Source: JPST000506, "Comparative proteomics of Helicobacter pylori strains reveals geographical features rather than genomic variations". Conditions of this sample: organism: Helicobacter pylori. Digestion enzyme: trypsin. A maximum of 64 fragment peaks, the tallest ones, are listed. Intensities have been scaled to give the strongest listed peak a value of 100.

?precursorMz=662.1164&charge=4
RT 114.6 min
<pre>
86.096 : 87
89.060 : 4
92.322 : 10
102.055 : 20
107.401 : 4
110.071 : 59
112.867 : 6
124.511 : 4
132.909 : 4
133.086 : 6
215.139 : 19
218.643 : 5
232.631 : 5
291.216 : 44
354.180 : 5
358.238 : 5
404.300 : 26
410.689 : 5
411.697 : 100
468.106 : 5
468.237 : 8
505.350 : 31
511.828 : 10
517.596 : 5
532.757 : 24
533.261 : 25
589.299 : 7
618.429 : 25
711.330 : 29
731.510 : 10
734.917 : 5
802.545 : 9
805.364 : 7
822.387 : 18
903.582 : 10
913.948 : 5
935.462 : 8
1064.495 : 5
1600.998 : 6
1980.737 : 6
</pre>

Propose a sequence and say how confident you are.
(itraq4)-RYNEDLELEDAIHTAILTLK(itraq4) 99%

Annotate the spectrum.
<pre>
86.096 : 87 immonium L/I
89.060 : 4 unassigned
92.322 : 10 unassigned
102.055 : 20 immonium E
107.401 : 4 unassigned
110.071 : 59 immonium H
112.867 : 6 unassigned
124.511 : 4 unassigned
132.909 : 4 unassigned
133.086 : 6 unassigned
215.139 : 19 int LT
218.643 : 5 unassigned
232.631 : 5 unassigned
291.216 : 44 y(1)
354.180 : 5 b(4)^2+
358.238 : 5 unassigned
404.300 : 26 y(2)
410.689 : 5 unassigned
411.697 : 100 b(5)^2+
468.106 : 5 unassigned
468.237 : 8 b(6)^2+
505.350 : 31 y(3)
511.828 : 10 y(8)-H2O^2+
517.596 : 5 unassigned
532.757 : 24 b(7)^2+
533.261 : 25 b(7)^2+ isotope
589.299 : 7 b(8)^2+
618.429 : 25 y(4)
711.330 : 29 b(10)^2+
731.510 : 10 y(5)
734.917 : 5 y(12)^2+
802.545 : 9 y(6)
805.364 : 7 b(5)-NH3
822.387 : 18 b(5)
903.582 : 10 y(7)
913.948 : 5 b(14)-NH3^2+
935.462 : 8 b(6)
1064.495 : 5 b(7)
1600.998 : 6 unassigned
1980.737 : 6 unassigned
</pre>

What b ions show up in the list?
b4, b5, b6, b7, b8 and b10.

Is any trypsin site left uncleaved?
1, after R1.